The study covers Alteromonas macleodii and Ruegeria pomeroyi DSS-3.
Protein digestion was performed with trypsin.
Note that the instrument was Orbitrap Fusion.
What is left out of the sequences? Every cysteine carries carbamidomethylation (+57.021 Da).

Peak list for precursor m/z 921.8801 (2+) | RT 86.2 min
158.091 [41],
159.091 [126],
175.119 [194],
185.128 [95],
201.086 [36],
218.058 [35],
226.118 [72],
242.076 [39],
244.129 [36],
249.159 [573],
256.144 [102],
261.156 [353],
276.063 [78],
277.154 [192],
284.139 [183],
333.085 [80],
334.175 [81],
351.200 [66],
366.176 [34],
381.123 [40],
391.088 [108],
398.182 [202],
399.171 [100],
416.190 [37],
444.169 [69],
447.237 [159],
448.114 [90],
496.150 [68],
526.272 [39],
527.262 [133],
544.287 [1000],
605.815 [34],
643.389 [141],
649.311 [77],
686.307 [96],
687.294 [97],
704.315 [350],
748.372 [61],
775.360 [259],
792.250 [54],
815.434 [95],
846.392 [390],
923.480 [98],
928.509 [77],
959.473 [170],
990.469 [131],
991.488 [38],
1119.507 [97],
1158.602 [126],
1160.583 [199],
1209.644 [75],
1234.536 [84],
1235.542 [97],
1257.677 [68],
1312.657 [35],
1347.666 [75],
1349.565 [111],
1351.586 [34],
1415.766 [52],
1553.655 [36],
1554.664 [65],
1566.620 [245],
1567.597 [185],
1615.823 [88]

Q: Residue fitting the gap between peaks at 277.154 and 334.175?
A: The gap is 57.021, which matches glycine (G), residue mass 57.021.

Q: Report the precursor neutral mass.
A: 1841.746 Da, from (m/z − 1.00728) × 2.

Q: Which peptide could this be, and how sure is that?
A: IYGCDDCLAACPWNK
Estimated confidence: firm

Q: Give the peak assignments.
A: {"159.091": "imm(W)", "185.128": "int LA", "218.058": "int GC", "244.129": "y2-17", "249.159": "a2", "256.144": "int PW-28", "261.156": "y2", "276.063": "int CD", "277.154": "b2", "284.139": "int PW", "333.085": "int GCD", "334.175": "b3", "381.123": "int YGC", "391.088": "int CDD", "398.182": "int PWN", "444.169": "int CPW", "447.237": "y3", "448.114": "int GCDD", "496.150": "int YGCD", "527.262": "y4-17", "544.287": "y4", "687.294": "y5-17", "704.315": "y5", "775.360": "y6", "846.392": "y7", "959.473": "y8", "1119.507": "y9", "1234.536": "y10", "1235.542": "y10 isotope", "1349.565": "y11", "1566.620": "y13"}
Likely co-fragmented peptide: KVAEGTVTEIGDLGLNAR (2+, m/z 922.00): y1 175.119, y6 643.389, y8 815.434, y12 1257.677, y16 1615.823